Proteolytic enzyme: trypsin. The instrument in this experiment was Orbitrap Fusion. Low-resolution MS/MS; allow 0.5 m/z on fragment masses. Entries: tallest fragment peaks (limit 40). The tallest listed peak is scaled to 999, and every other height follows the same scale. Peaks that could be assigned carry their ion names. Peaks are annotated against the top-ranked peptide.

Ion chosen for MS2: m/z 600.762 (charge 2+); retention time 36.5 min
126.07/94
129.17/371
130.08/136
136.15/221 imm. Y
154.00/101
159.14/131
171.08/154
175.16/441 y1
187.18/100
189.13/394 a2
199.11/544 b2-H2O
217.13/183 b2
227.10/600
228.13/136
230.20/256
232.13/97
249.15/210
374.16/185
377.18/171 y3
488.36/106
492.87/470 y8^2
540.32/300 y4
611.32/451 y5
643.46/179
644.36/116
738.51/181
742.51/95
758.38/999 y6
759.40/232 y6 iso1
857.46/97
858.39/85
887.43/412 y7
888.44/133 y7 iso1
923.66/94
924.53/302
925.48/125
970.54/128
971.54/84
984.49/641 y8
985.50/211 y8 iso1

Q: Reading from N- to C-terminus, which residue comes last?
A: Arginine, symbol R.

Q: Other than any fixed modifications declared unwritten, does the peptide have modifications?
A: No modification to report.

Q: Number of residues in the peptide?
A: 10 amino acid residues.

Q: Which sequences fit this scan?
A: SEPEFAYSDR (0.99)

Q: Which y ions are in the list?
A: y1, y3, y4, y5, y6, y7 and y8.

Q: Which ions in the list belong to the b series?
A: b2.